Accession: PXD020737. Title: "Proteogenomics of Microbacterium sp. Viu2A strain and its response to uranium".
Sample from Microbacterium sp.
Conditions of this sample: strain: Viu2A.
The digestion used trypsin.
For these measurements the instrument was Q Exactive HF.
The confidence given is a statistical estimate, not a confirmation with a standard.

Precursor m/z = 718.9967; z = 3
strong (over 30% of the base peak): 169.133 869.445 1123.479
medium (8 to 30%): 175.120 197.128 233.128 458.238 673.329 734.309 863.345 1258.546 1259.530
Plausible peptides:
1. FAERDDEPYYPVNTPADR (fairly confident)
Mods: none
Calculated monoisotopic mass: 2153.9654 Da
Error: +1.3 ppm
Share of listed intensity explained: 86%
Bonds covered: 7 of 17
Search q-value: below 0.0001
Neutral mass: 2153.968 Da
Order not fixed by the main ion series: F1-D6, P8-Y9, P11-V12, N13-T14, P15-D17
Peak annotations: 869.445 = y8, 1123.479 = b9, 169.133 = PV-CO internal, 673.329 = y6, 734.309 = b6, 458.238 = y4, 175.120 = y1, 863.345 = b7, 197.128 = PV internal